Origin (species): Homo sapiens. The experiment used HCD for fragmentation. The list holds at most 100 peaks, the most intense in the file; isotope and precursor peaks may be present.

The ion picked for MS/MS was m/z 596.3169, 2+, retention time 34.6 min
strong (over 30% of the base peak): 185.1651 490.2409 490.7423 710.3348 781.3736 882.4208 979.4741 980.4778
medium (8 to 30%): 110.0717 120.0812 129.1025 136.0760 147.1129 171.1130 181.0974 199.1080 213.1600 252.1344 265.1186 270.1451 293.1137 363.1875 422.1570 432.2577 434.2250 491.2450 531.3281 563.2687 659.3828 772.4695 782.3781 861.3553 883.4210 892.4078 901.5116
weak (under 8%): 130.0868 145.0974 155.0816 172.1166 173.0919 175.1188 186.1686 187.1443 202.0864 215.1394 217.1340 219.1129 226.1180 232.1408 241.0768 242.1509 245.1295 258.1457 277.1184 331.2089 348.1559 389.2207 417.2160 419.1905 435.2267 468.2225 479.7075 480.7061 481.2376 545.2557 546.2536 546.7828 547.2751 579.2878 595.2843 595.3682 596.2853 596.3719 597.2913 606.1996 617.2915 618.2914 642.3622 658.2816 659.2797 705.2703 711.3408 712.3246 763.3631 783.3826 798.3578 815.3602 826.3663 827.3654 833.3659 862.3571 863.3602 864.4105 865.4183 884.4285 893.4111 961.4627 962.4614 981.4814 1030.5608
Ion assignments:
ion	m/z
y1+ +K	147.1129
y3+ +SE	363.1875
y4+ +A	434.2250
y5+ +E	563.2687
y6+ +F	710.3348
y7+ +A	781.3736
y8+ +T	882.4208
y9+ +P	979.4741
y9++	490.2409
y10++ +L	546.7828
b2+ +VL	213.1600
y1-H2O+	129.1025
y1-NH3+	130.0868
y2-H2O+	258.1457
y5-H2O+	545.2557
y7-H2O+	763.3631
y8-H2O+	864.4105
y9-H2O+	961.4627
y9-H2O++	481.2376
a2+	185.1651
int(TA-CO)	145.0974
int(TA-H2O)	155.0816
int(PT-CO)	171.1130
int(TA)	173.0919
int(PT-H2O)	181.0974
int(PT)	199.1080
int(AF)	219.1129
int(PTA-H2O)	252.1344
int(PTA)	270.1451
int(FE)	277.1184
int(AFE)	348.1559
int(PTAF)	417.2160
int(AFEA)	419.1905
int(PTAFE)	546.2536
int(PTAFEA)	617.2915
imm(F)	120.0812
int(PT-CO) M+1	172.1166
a2+ M+1	186.1686
y4+ M+1	435.2267
y9++ M+1	490.7423
y9++ M+2	491.2450
int(PTAFEA) M+1	618.2914
y6+ M+1	711.3408
y7+ M+1	782.3781
y7+ M+2	783.3826
y8-H2O+ M+1	865.4183
y8+ M+1	883.4210
y8+ M+2	884.4285
y9-H2O+ M+1	962.4614
y9+ M+1	980.4778
y9+ M+2	981.4814
Match: VLPTAFEASEK - 99%
Modifications: none
Chemical formula: C54H86N12O18
Precursor error: +0.8 ppm
Share of listed intensity explained: 72%
Bond coverage: 9 of 10
Measured neutral mass: 1190.619 Da